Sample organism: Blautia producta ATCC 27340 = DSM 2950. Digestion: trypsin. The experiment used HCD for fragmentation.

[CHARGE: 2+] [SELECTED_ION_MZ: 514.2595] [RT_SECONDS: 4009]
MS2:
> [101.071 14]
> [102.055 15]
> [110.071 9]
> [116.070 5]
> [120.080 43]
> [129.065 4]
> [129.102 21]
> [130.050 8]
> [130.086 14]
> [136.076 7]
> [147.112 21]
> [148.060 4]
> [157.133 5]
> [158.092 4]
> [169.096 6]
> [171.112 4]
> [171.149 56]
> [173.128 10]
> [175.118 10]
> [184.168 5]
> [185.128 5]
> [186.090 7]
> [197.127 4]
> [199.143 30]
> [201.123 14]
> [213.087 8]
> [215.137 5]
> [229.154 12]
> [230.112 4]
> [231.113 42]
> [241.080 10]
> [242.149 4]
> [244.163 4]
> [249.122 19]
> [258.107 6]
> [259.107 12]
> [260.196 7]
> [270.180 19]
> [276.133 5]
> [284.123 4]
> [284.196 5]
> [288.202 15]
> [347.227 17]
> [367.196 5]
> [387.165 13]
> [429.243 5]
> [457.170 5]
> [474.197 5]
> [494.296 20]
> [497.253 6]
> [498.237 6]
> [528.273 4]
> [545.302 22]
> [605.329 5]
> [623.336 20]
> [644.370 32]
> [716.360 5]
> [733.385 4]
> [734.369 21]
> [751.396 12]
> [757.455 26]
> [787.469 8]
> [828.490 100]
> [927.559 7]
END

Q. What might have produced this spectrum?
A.
#1 EFQEFSIK: near certain

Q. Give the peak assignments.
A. 101.07 imm Q; 102.06 a1; 120.08 imm F; 129.10 y1-H2O; 130.09 y1-NH3; 147.11 y1; 249.12 a2; 259.11 b2-H2O; 260.20 y2; 347.23 y3; 367.20 y6-H2O 2+; 387.17 b3-H2O; 494.30 y4; 605.33 y5-H2O; 623.34 y5; 733.39 y6-H2O; 734.37 y6-NH3; 751.40 y6